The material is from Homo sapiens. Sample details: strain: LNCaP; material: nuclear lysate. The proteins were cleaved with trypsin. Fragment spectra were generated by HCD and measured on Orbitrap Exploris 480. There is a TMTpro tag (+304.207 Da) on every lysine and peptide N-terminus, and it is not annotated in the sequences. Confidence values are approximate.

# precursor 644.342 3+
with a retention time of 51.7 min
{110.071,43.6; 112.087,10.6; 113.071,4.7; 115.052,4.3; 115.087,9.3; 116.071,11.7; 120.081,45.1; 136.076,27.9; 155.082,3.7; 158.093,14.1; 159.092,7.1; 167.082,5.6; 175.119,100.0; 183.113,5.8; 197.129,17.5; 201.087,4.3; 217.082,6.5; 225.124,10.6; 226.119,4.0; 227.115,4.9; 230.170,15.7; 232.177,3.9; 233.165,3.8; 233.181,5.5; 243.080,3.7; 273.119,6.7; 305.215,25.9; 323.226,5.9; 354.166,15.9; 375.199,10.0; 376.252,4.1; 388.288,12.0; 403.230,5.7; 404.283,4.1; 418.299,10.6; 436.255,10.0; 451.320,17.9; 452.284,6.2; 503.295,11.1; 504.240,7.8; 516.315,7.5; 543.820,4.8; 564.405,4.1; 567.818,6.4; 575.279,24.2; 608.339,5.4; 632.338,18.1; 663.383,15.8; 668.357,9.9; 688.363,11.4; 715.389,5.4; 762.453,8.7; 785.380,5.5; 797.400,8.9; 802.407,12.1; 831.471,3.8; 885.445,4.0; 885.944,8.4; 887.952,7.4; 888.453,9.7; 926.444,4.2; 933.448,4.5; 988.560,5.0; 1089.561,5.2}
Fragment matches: {"112.087": "imm R-NH3", "120.081": "imm F", "158.093": "y1-NH3", "175.119": "y1", "273.119": "y2-NH3", "305.215": "intact tag", "403.230": "y3", "452.284": "b1", "503.295": "y8++", "516.315": "y4", "567.818": "y9++", "632.338": "y10++", "663.383": "y5", "668.357": "b3", "762.453": "y6", "797.400": "b4", "926.444": "b5", "988.560": "y8-NH3"}
Proposed peptide: FTDEESRVFLLDR, almost certain
Calculated mass: 1930.0121 Da
Organism: Homo sapiens
Measured neutral mass: 1930.004 Da
Stretches of unproven order: T2-D3, S6-R7, L11-D12